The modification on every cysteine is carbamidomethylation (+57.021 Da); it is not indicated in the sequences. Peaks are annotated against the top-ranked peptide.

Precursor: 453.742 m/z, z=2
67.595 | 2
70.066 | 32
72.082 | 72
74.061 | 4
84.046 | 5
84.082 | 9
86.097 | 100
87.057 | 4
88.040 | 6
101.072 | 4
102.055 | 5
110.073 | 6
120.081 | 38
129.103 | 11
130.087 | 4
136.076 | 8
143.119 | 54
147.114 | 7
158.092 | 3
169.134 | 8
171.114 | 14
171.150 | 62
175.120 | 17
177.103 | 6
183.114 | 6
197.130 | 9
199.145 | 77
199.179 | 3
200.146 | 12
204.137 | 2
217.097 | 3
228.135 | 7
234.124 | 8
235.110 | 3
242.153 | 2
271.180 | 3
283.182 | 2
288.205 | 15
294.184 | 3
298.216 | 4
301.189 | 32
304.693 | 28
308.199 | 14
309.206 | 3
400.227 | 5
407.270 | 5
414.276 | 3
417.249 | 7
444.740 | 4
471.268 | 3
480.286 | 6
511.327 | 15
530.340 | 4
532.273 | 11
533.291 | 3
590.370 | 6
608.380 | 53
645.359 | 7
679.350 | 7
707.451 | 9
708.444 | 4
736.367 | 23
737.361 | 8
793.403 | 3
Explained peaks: 175.12 (y1), 288.21 (y2), 417.25 (y3), 532.27 (y4), 679.35 (y5), 736.37 (y6), 171.11 (b2), 228.14 (b3), 158.09 (y1-NH3), 271.18 (y2-NH3), 143.12 (a2), 444.74 (prec-H2O 2+), 84.05 (imm(E-H2O)), 86.10 (imm(L/I)), 88.04 (imm(D)), 102.06 (imm(E)), 120.08 (imm(F))
Interpretation: GLGFDEIR
Chance of being right: 99%
Cleavages seen: 6 of 7; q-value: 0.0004; Source protein: Syntaxin-8 (STX8, Q9UNK0); Protein positions: 134-141; Organism: Homo sapiens; Precursor neutral mass: 905.469 Da
Apparently also in the isolation window: VVVPPLPGK, 2+, precursor 453.30. Ions: 147.11 (y1), 199.15 (b2), 204.14 (y2), 298.22 (b3), 301.19 (y3), 414.28 (y4), 511.33 (y5), 608.38 (y6), 707.45 (y7)

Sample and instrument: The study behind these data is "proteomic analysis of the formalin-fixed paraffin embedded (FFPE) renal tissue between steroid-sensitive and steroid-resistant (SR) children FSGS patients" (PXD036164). The analysed material came from Homo sapiens. Conditions of this sample: material: kidney biopsy, formalin-fixed paraffin-embedded; clinical group: focal segmental glomerulosclerosis (children). Cleaved with trypsin. The peptide ions were fragmented by HCD; the mass spectrometer was Q Exactive HF.